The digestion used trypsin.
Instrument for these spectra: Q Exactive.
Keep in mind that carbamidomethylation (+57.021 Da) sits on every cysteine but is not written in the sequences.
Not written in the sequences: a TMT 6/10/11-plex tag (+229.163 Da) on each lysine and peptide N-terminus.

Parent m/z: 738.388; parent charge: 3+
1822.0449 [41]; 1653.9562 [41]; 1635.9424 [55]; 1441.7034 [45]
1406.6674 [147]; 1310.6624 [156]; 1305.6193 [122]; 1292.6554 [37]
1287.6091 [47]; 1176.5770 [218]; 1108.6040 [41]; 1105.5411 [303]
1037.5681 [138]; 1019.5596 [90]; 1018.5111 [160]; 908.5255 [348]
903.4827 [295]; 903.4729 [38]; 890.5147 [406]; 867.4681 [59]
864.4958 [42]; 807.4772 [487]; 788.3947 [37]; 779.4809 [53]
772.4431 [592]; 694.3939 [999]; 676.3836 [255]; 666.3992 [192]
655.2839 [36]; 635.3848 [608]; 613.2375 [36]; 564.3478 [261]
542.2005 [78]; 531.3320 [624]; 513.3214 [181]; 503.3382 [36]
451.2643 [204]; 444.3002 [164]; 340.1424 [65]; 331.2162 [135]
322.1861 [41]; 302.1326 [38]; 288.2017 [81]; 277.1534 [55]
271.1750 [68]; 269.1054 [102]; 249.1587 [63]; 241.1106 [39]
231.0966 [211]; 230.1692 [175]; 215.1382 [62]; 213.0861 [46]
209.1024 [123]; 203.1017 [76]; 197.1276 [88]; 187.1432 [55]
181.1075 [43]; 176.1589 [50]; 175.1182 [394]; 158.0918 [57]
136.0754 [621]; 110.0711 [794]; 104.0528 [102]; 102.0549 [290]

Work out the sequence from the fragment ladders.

Given a precursor m/z of 738.388 and a charge of 3+, the neutral mass equals 2212.142 Da.

With water plus a proton (19.018) as the starting point, the y ladder from the C-terminus reads:
y1 175.1182: +156.1004 = R
y2 288.2017: +113.0835 = L/I
y3 451.2643: +163.0626 = Y
y4 564.3478: +113.0835 = L/I
y5 635.3848: +71.0370 = A
y6 772.4431: +137.0583 = H
y7 903.4827: +131.0396 = M
y8 1018.5111: +115.0284 = D
y9 1105.5411: +87.0300 = S
y10 1176.5770: +71.0359 = A
y11 1305.6193: +129.0423 = E
y12 1406.6674: +101.0481 = T
MH+ - last y ion: 806.48 = a gap, left open

b ladder, read from the N-terminal end, beginning with a proton (1.007):
b1 331.2162: +330.2089 = T with the terminal +229.16
b2 444.3002: +113.0840 = L/I
b3 531.3320: +87.0318 = S
b4 694.3939: +163.0619 = Y
b5 807.4772: +113.0833 = L/I
b6 908.5255: +101.0483 = T
b7 1037.5681: +129.0426 = E
b8 1108.6040: +71.0359 = A
b10 1310.6624: +202.0584 = a gap that fits A + M, or D + S (order open)
b11 1441.7034: +131.0410 = M

Answer: the peptide is TLSYITEASDMHAIYLR, with calculated mass 2212.140 Da. The masses do not tell L from I, so that choice is not read from the ladders.

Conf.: confident, 99%
Labelled peaks: Imm-E at 102.0549, Imm-M at 104.0528, Imm-H at 110.0711, Imm-Y at 136.0754, y(1)-17 at 158.0918, y(1) at 175.1182, int. HA-28 at 181.1075, int. IT-28 at 187.1432, int. IT-18 at 197.1276, int. TE-28 at 203.1017, int. HA at 209.1024, int. TE-18 at 213.0861, int. IT at 215.1382, whole tag at 230.1692, int. TE at 231.0966, int. MH-28 at 241.1106, int. YI-28 at 249.1587, int. MH at 269.1054, y(2)-17 at 271.1750, int. YI at 277.1534, y(2) at 288.2017, int. TEA at 302.1326, int. HAI at 322.1861, b(1) at 331.2162, int. MHA at 340.1424, b(2) at 444.3002, y(3) at 451.2643, a(3) at 503.3382, b(3)-18 at 513.3214, b(3) at 531.3320, y(4) at 564.3478, y(5) at 635.3848, a(4) at 666.3992, b(4)-18 at 676.3836, b(4) at 694.3939, y(6) at 772.4431, a(5) at 779.4809, b(5) at 807.4772, b(6)-18 at 890.5147, y(7) at 903.4827, b(6) at 908.5255, y(8) at 1018.5111, b(7)-18 at 1019.5596, b(7) at 1037.5681, y(9) at 1105.5411, b(8) at 1108.6040, y(10) at 1176.5770, y(11)-18 at 1287.6091, b(10)-18 at 1292.6554, y(11) at 1305.6193, b(10) at 1310.6624, y(12) at 1406.6674, b(11) at 1441.7034